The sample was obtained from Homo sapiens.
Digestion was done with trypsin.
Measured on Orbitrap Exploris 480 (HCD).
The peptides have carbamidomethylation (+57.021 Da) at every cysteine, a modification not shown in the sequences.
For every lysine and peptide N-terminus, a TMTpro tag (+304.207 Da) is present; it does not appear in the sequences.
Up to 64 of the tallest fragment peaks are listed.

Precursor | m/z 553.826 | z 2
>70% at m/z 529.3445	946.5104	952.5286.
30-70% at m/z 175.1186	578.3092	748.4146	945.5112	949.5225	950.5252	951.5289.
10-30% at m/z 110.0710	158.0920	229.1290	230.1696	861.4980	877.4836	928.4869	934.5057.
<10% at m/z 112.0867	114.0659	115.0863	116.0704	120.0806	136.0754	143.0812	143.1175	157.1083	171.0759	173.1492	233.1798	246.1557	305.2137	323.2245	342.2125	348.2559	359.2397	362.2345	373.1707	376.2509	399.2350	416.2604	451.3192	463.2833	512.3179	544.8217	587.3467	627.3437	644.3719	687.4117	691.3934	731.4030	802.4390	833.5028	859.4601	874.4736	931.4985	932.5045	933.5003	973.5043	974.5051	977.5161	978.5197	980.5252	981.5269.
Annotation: 175.1186: y1 +R, 246.1557: y2 +A, 359.2397: y3 +L, 416.2604: y4 +G, 529.3445: y5 +L, 644.3719: y6 +D, 731.4030: y7 +S, 376.2509: b1 +A, 463.2833: b2 +S, 578.3092: b3 +D, 691.3934: b4 +L, 748.4146: b5 +G, 861.4980: b6 +L, 157.1083: y1-H2O, 158.0920: y1-NH3, 229.1290: y2-NH3, 342.2125: y3-NH3, 399.2350: y4-NH3, 512.3179: y5-NH3, 627.3437: y6-NH3, 348.2559: a1, 833.5028: a6, 544.8217: precursor-H2O++, 373.1707: internal-SDLG, 112.0867: Imm-R-NH3, 305.2137: tag ion
Proposed sequence: ASDLGLAR [70%]; alternatively ASDLLGAR [5%]; alternatively other [25%]
The peaks leave doubt about the order of one residue pair.
Neutral mass: 1105.637 Da